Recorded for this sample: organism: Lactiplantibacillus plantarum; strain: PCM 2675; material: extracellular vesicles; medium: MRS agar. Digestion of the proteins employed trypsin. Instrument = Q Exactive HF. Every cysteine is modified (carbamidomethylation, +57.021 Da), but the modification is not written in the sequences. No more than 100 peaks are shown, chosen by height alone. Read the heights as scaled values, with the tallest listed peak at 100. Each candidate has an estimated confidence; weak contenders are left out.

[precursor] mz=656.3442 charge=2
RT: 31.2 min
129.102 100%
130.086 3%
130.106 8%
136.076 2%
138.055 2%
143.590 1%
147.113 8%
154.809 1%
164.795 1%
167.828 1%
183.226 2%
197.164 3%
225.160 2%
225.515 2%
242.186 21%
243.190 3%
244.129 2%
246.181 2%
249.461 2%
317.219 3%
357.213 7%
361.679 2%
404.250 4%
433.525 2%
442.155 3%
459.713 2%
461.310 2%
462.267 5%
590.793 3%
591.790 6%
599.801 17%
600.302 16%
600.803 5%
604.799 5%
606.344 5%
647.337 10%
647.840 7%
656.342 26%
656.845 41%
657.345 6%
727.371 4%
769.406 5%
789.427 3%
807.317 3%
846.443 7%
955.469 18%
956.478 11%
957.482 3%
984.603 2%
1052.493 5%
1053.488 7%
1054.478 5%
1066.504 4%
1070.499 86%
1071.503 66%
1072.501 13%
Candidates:
#1 LKN(+0.98)GEYTTSAVK - 99%
Molecular formula: C57H94N14O21 | Calculated monoisotopic mass: 1310.6718 Da | Precursor mass error: +1.6 ppm | Explained intensity: 87% | Bonds covered: 9 of 11 | Precursor neutral mass: 1310.674 Da | Residues whose order the peaks leave open: G4-E5
Fragment annotation:
mz,ion
129.102,y1-H2O
1070.499,y10
1071.503,y10+i
656.845,precursor^2+i
656.342,precursor^2
242.186,b2
955.469,y9
599.801,y11^2
600.302,y11^2+i
1072.501,y10+2i
956.478,y9+i
647.337,precursor-H2O^2
147.113,y1
130.106,y1-H2O+i
357.213,b3
647.840,precursor-H2O^2+i
657.345,precursor^2+2i
769.406,y7
606.344,y6
1052.493,y10-H2O
600.803,y11^2+2i
1066.504,b10
404.250,y4
317.219,y3
590.793,y11-H2O^2
243.190,b2+i
957.482,y9+2i
130.086,y1-NH3
244.129,internal KN(+0.98)
246.181,y2
225.160,b2-NH3
136.076,imm Y